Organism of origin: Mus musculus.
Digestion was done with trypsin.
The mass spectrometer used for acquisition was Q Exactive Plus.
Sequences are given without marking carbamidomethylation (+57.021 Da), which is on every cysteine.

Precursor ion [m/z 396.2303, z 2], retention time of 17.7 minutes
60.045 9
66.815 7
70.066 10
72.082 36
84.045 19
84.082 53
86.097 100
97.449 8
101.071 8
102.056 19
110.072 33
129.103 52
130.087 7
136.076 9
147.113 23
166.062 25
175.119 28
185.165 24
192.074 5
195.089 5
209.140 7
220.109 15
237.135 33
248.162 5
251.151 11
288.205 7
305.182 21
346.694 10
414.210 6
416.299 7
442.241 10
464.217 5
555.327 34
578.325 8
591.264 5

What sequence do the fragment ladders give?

Precursor neutral mass is 790.446 Da (m/z 396.2303, charge state 2+).

y ladder, read from the C-terminal end, beginning with water plus a proton (19.018):
y1 147.113: +128.095 = K
y2 248.162: +101.049 = T
y3 305.182: +57.020 = G
y4 442.241: +137.059 = H
y5 555.327: +113.086 = L/I
Intact peptide (MH+) less the final y ion: 236.13 = a mass that would fit H + V

Result: (236.13 Da)LHGTK, incomplete where a mass is shown. Read L as L or I.

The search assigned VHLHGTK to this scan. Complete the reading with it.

236.13 = VH (calculated 236.127)
Calculated mass 790.445 Da; observed 790.446 Da.

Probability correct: 99%
Fragment annotation: 72.082 immonium V | 84.082 immonium K-NH3 | 86.097 immonium L/I | 110.072 immonium H | 129.103 y1-H2O | 130.087 y1-NH3 | 147.113 y1 | 195.089 HG internal | 209.140 a2 | 237.135 b2 | 248.162 y2 | 251.151 HL internal | 305.182 y3 | 346.694 y6(2+) | 442.241 y4 | 555.327 y5